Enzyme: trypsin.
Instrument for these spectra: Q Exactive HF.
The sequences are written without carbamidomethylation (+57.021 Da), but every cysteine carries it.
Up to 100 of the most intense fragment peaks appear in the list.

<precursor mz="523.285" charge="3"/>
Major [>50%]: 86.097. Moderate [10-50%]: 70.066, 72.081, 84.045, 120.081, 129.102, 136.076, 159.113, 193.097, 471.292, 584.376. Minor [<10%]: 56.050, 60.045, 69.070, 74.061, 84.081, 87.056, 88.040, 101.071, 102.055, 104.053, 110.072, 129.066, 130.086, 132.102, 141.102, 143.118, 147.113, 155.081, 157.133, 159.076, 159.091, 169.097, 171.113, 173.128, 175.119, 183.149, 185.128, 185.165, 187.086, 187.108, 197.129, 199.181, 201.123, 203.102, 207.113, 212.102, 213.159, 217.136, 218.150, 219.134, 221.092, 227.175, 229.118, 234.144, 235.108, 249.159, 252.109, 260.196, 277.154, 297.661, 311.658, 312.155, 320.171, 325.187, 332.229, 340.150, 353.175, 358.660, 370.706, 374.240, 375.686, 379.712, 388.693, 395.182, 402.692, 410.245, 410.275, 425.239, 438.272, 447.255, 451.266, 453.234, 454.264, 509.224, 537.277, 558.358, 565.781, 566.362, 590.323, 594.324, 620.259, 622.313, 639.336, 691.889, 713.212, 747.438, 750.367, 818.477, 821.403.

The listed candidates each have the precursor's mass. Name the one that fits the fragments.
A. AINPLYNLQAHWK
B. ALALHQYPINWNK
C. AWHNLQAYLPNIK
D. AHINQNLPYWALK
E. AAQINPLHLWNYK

Option C.

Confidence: 0.99
Fragment annotation:
- 70.066: imm(P)
- 74.061: y1++
- 84.045: imm(Q-NH3)
- 84.081: imm(K-NH3)
- 86.097: imm(L/I)
- 87.056: imm(N)
- 101.071: imm(Q)
- 110.072: imm(H)
- 129.102: y1-H2O
- 130.086: y1-NH3
- 136.076: imm(Y)
- 147.113: y1
- 159.091: imm(W)
- 207.113: AY-CO internal
- 212.102: PN internal
- 235.108: AY internal
- 249.159: YL-CO internal
- 252.109: HN internal
- 260.196: y2
- 277.154: YL internal
- 311.658: b5++
- 325.187: LPN internal
- 374.240: y3
- 375.686: b6++
- 395.182: b3
- 402.692: b7-NH3++
- 438.272: LPNI internal
- 454.264: y4-NH3
- 471.292: y4
- 509.224: b4
- 584.376: y5
- 622.313: b5
- 747.438: y6
- 750.367: b6
- 818.477: y7
- 821.403: b7